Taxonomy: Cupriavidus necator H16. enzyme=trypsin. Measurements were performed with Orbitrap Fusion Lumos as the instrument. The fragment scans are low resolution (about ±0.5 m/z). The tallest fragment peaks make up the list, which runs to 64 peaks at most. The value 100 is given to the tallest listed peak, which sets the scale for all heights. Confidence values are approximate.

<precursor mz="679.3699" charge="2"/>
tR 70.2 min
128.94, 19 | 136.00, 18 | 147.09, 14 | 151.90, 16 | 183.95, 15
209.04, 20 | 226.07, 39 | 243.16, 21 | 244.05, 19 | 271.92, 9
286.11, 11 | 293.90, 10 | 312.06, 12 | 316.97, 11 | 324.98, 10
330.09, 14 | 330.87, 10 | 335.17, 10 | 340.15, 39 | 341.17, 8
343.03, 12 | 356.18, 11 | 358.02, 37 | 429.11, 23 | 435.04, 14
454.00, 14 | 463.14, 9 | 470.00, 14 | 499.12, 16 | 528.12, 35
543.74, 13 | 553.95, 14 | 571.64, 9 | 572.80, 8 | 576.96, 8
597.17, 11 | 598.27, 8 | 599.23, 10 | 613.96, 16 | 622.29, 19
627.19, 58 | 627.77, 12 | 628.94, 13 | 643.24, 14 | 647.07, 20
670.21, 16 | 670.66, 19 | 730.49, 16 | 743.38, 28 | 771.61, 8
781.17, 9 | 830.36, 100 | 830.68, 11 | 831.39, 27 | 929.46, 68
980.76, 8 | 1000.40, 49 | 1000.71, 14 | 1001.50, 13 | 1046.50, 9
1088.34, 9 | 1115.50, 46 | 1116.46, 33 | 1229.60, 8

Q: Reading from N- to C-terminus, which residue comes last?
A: Lysine, symbol K.

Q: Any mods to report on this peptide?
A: No modifications to list.

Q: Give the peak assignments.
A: 128.94 = y(1)-H2O, 147.09 = y(1), 226.07 = b(2)-NH3, 243.16 = b(2), 330.09 = a(3), 340.15 = b(3)-H2O, 358.02 = b(3), 429.11 = b(4), 528.12 = b(5), 597.17 = b(6)-H2O, 622.29 = y(12)++, 670.21 = prec-H2O++, 743.38 = y(7), 830.36 = y(8), 929.46 = y(9), 1000.40 = y(10), 1115.50 = y(11), 1116.46 = y(11) isotope

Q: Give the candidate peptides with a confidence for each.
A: NKDAVSPLSDLAK (confidence 99%)

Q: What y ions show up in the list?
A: y1, y7, y8, y9, y10, y11 and y12.

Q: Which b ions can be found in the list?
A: b2, b3, b4 and b5.

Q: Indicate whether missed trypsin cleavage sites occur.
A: 1 altogether: after K2.

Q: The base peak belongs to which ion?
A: At m/z 830.36: y(8), corresponding to the last 8 residues (SPLSDLAK), charge 1+.